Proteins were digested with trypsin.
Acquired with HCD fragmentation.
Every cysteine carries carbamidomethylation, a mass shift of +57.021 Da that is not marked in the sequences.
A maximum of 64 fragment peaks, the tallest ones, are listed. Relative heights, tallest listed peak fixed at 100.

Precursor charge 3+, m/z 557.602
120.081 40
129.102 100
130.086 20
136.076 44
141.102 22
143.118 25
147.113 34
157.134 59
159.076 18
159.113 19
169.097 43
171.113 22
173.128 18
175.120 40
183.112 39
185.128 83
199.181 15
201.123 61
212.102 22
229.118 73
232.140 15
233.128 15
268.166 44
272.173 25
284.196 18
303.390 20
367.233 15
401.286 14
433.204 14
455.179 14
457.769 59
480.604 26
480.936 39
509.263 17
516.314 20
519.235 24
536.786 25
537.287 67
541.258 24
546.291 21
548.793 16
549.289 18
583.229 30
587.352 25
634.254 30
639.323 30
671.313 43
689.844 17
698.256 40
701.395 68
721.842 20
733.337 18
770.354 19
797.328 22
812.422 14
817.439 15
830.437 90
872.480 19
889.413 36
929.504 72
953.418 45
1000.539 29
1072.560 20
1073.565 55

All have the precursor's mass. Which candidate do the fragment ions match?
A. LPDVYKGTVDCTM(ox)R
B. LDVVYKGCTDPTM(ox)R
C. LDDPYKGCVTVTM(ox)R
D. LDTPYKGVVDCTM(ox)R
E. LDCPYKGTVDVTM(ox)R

D, LDTPYKGVVDCTM(ox)R.

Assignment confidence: firm, 99%
Peak labels: 175.120: y1 | 212.102: y3^2 | 583.229: y4 | 698.256: y5 | 797.328: y6 | 953.418: y8 | 541.258: y9^2 | 671.313: y11^2 | 721.842: y12^2 | 229.118: b2 | 519.235: y4-64 | 889.413: y8-64 | 509.263: y9-64^2 | 689.844: y12-64^2 | 770.354: y13-18^2 | 201.123: a2 | 136.076: immonium Y